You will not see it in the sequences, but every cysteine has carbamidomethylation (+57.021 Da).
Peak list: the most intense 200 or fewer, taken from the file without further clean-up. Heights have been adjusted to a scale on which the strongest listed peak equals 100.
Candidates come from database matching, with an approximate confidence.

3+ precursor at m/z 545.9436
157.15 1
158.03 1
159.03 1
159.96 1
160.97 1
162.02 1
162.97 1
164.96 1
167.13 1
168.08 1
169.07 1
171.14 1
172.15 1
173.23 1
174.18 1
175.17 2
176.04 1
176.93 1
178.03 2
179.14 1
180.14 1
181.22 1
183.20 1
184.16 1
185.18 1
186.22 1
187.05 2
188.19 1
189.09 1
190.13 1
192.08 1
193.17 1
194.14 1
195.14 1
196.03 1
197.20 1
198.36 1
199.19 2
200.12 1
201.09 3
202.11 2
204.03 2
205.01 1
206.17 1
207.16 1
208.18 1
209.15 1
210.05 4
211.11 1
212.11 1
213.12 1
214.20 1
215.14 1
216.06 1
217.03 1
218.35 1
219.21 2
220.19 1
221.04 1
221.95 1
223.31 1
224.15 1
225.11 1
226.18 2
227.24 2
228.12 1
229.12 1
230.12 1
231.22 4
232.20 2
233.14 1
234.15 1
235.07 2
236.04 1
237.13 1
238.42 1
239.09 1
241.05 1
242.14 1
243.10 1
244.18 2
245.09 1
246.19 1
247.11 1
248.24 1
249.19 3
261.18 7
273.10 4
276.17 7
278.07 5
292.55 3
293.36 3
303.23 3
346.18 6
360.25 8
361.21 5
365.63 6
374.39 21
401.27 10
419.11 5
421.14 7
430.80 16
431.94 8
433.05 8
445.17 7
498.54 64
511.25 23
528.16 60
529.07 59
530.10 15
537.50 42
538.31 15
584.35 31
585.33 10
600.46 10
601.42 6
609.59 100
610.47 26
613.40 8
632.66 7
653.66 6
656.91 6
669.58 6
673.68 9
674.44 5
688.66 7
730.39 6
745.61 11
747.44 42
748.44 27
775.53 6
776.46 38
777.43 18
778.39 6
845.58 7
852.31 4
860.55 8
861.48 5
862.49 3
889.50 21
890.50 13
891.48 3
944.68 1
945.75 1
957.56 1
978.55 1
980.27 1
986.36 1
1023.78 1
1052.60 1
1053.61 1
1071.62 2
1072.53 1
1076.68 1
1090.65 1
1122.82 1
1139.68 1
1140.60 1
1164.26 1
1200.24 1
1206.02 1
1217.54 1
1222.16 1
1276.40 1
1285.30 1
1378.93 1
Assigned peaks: 609.59 = y10++, 498.54 = y12+++, 747.44 = y6, 776.46 = b6, 584.35 = y5, 889.50 = b7, 374.39 = y6++, 777.43 = b6 iso1, 430.80 = y7++, 890.50 = b7 iso1, 745.61 = b12++, 600.46 = y10-H2O++, 585.33 = y5 iso1, 401.27 = b3-H2O, 673.68 = y11++, 360.25 = y3, 613.40 = b5, 860.55 = y7, 261.18 = y2, 730.39 = y6-NH3, 419.11 = b3, 273.10 = b2-H2O
Sequences that fit:
1) (+27.99)-DFKPPYIYSHVNK: 80%

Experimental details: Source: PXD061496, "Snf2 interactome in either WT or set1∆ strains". This sample is of Saccharomyces cerevisiae origin. Sample conditions: material: Snf2-GFP affinity purification; extract: GFP nanobody pull-down, in-gel trypsin digest. The protease used was trypsin. Mass spectrometer: Orbitrap Fusion. MS2 resolution: low (0.5 m/z tolerance).